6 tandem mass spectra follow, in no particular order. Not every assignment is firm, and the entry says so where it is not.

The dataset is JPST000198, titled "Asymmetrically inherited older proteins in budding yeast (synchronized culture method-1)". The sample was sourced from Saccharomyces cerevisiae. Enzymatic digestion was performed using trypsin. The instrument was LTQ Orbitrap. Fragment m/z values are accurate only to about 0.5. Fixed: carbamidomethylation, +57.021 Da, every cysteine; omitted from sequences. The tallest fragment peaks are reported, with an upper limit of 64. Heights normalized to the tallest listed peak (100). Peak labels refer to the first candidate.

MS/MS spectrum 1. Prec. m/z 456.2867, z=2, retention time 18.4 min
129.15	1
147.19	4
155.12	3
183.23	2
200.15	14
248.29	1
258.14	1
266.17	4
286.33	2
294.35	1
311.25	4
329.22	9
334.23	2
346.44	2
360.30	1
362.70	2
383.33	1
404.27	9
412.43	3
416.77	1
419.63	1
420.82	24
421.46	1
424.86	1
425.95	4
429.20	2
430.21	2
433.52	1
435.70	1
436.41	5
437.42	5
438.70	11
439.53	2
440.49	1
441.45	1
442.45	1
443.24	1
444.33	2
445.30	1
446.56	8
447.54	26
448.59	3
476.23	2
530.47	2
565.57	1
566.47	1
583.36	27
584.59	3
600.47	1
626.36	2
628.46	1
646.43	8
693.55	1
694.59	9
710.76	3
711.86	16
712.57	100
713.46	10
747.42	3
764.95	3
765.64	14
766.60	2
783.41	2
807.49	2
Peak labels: -
Call: unassigned

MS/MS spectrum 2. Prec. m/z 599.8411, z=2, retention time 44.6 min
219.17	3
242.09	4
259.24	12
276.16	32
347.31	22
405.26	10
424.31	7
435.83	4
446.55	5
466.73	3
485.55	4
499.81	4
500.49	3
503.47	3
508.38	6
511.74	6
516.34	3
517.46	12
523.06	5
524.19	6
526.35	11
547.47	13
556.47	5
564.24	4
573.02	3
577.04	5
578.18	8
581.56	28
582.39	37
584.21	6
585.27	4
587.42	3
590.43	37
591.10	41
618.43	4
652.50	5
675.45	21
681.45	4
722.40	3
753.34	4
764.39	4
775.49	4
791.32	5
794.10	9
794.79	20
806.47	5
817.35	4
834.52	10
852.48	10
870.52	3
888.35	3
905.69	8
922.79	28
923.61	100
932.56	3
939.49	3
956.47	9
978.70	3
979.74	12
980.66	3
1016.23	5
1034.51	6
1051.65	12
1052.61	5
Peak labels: -
Call: unassigned

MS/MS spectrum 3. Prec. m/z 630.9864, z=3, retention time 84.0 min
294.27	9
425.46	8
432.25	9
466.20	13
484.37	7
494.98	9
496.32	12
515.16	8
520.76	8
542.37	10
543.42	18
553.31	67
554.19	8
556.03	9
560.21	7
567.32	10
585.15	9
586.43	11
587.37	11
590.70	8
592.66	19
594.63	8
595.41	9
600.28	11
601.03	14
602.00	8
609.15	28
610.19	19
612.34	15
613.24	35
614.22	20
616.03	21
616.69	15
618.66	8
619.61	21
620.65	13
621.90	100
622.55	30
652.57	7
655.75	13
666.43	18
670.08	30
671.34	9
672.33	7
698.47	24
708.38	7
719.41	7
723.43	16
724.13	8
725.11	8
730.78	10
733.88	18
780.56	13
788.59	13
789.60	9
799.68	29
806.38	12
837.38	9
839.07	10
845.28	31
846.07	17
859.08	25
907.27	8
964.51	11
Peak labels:
y5 553.31
b13++ 613.24
b14++ 670.08
b17++ 799.68
y17++ 859.08
b15++ 698.47
b16++ 733.88
y11++ 543.42
y6 or y13++ 666.43
y7 723.43
y8 780.56
y4 496.32
b8 806.38
b10 964.51
y14++ 730.78
y2 294.27
b5 432.25
y3 425.46
b9 907.27
y5 M+1 554.19
b6 560.21
Call: SSEGAQFVTGFGGIGAMLR[Label:13C(6)] (prob. 99%)
Intensity explained: 38%
Order not shown by the fragments: E3-A5, F7-V8, L18-R19

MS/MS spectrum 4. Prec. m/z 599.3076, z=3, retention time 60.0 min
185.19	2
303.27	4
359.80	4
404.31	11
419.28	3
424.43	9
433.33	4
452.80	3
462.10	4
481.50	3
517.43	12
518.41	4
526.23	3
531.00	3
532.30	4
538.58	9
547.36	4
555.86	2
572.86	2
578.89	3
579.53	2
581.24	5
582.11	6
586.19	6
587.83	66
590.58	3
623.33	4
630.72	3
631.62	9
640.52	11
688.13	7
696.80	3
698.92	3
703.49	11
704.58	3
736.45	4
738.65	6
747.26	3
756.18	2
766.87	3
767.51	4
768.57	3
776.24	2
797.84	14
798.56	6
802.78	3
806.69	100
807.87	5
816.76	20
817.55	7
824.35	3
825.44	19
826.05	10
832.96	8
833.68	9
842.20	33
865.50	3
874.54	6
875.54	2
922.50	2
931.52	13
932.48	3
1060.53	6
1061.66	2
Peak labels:
y15++ 806.69
y16++ 842.20
b16-H2O++ or b16-NH3++ 816.76
b16++ 825.44
y15-NH3++ or y15-H2O++ 797.84
y9 931.52
y5 517.43
b12++ 640.52
y6 703.49
y4 404.31
b12-H2O++ 631.62
b8-H2O++ 424.43
y8 874.54
y10 1060.53
y5 M+1 518.41
b7 736.45
b11++ 547.36
y3 303.27
b8++ 433.33
y9 M+1 932.48
y13++ 698.92
y6 M+1 704.58
b8 865.50
y10++ 531.00
y8 M+1 875.54
y10 M+1 1061.66
b2 185.19
b9 922.50
Call: IATNHAQEGGNWLTGVK (prob. 99%)
Intensity explained: 59%
Order not shown by the fragments: T3-N4, H5-Q7, G10-N11, G15-V16

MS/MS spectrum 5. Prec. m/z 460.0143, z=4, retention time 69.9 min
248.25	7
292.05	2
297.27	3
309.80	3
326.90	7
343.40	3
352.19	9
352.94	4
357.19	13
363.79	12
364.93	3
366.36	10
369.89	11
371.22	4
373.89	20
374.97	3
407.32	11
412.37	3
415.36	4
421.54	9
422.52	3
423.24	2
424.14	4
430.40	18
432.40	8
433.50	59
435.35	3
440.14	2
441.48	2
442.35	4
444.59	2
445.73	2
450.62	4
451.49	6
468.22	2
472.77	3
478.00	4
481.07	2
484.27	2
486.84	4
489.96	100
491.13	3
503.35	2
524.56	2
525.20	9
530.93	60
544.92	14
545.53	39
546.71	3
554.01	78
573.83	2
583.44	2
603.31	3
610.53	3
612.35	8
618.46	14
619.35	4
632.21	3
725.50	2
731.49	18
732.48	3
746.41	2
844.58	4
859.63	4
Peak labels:
y8++ 489.96
y9++ 554.01
y14+++ 530.93
y7++ 433.50
b7 731.49
b8++ 430.40
y9-H2O++ 544.92
b6 618.46
y9+++ 369.89
y10+++ 407.32
b7++ 366.36
b8-H2O++ 421.54
b2 248.25
b9++ 486.84
b8 859.63
b6 M+1 619.35
y10++ 610.53
b7 M+1 732.48
b5 503.35
Call: LK[Label:13C(6)]PASDIQILYDHGVR[Label:13C(6)] (prob. 85%)
Intensity explained: 65%
Order not shown by the fragments: L1-K2, P3-S5, L10-R16

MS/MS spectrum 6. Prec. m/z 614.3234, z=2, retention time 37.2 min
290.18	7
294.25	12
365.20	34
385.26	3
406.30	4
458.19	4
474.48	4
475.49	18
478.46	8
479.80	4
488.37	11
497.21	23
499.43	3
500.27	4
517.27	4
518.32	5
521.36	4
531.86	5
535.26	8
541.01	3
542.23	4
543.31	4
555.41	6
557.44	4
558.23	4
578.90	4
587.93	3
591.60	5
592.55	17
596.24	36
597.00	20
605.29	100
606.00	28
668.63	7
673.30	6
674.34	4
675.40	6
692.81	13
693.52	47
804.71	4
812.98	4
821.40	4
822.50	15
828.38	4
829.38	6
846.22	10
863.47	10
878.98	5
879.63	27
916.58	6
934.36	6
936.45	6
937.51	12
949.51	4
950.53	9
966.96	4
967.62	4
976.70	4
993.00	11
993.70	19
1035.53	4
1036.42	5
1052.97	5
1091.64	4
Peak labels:
parent-H2O++ 605.29
y6 693.52
y3 365.20
y8 879.63
y9++ 497.21
y9 993.70
y5 592.55
y7 822.50
y2 294.25
y9-H2O++ 488.37
b8 863.47
b5 535.26
y4 478.46
b9-H2O 916.58
y6-H2O 675.40
b5-NH3 518.32
b5-H2O 517.27
b4 406.30
Call: FSNGETNIALR[Label:13C(6)] (prob. 99%)
Intensity explained: 52%
Order not shown by the fragments: F1-S2, L10-R11